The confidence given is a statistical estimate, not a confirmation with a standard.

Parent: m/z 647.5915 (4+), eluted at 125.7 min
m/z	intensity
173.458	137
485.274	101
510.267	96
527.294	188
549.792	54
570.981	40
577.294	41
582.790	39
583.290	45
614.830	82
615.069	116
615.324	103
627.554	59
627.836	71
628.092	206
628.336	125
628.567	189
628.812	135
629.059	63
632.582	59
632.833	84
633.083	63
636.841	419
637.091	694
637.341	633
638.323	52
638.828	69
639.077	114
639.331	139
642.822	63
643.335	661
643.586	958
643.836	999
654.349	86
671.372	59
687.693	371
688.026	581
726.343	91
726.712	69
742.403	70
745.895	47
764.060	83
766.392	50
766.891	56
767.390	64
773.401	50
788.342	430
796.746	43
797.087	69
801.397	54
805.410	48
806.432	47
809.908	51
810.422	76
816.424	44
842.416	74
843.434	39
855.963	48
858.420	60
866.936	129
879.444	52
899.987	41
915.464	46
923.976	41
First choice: [Carbamyl]-RVLDTSVAYVRGEENLAGWRPR
Confidence: tentative, 40%
Ions assigned: {"y5": 671.37, "y6 +A": 742.40, "y8²⁺ +NL": 485.27, "y9²⁺ +E": 549.79, "y11²⁺ +GE": 642.82, "y18³⁺": 687.69, "y21³⁺ +VLD": 796.75, "b4": 527.29, "b5 +T": 628.34, "b14²⁺": 809.91, "b15²⁺ +N": 866.94, "y5-NH3": 654.35, "y14-NH3²⁺": 843.43, "b4-NH3": 510.27, "b11-NH3²⁺": 643.84, "b14-NH3²⁺": 801.40, "b15-NH3²⁺": 858.42, "parent-NH3⁴⁺": 643.34, "parent-NH3⁴⁺ iso1": 643.59, "y18³⁺ iso1": 688.03, "y21³⁺ iso1": 797.09}

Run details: The sample under study is from Mus musculus. Recorded for this sample: run type: fraction series; strain: C57BL/6; material: hippocampus; extract: synaptosome fraction; treatment: DSSO cross-linking; fraction: SCX fraction 19. Peptides were produced with trypsin as the protease. The spectra come from LTQ Orbitrap Elite, and fragmentation was by CID.